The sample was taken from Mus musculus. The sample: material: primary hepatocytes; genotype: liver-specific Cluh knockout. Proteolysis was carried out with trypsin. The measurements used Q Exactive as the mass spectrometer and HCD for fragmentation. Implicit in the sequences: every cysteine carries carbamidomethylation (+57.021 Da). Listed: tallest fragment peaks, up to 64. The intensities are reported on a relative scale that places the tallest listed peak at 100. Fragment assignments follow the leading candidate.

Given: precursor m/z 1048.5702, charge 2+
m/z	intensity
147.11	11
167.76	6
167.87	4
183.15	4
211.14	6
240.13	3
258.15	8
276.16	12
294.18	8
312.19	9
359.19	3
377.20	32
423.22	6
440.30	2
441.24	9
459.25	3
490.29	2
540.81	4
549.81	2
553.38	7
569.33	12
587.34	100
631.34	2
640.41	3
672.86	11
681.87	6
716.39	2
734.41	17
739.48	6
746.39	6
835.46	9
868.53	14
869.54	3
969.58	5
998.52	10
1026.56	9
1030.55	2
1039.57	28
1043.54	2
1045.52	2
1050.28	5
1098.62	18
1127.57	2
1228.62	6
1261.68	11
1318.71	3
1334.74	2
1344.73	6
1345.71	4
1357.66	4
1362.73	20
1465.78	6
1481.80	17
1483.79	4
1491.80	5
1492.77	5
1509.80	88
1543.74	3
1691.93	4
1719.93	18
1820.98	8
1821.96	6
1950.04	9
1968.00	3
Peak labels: 147.11 = y1; 183.15 = int PL-CO; 211.14 = int PL; 258.15 = y2-H2O; 276.16 = y2; 294.18 = int PLT-H2O; 312.19 = int PLT; 359.19 = y3-H2O; 377.20 = y3; 440.30 = b4; 441.24 = int PLTE; 490.29 = y4; 540.81 = b10-H2O^2; 549.81 = b10^2; 553.38 = b5; 569.33 = y5-H2O; 587.34 = y5; 631.34 = b11^2; 640.41 = b6; 672.86 = b12-H2O^2; 681.87 = b12^2; 716.39 = y6-H2O; 734.41 = y6; 739.48 = b7; 746.39 = b13-H2O^2; 835.46 = y7; 868.53 = b8; 969.58 = b9; 998.52 = y8; 1039.57 = p-H2O^2; 1098.62 = b10; 1127.57 = y9; 1228.62 = y10; 1261.68 = b11; 1334.74 = a12; 1344.73 = b12-H2O; 1345.71 = b12-NH3; 1357.66 = y11; 1362.73 = b12; 1481.80 = a13; 1491.80 = b13-H2O; 1492.77 = b13-NH3; 1509.80 = b13; 1691.93 = a15; 1719.93 = b15; 1820.98 = b16; 1950.04 = b17
Peptide: RVLALSVETEYTFPLTEK - 0.99
PTMs: none; Monoisotopic mass: 2095.1201 Da; Mass error: +2.7 ppm; Share of listed intensity explained: 89%; Bonds covered: 14 of 17; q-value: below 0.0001; Source protein: Large ribosomal subunit protein uL10 (Rplp0, P14869); Residues: 247-264; Species: Mus musculus; Observed mass: 2095.126 Da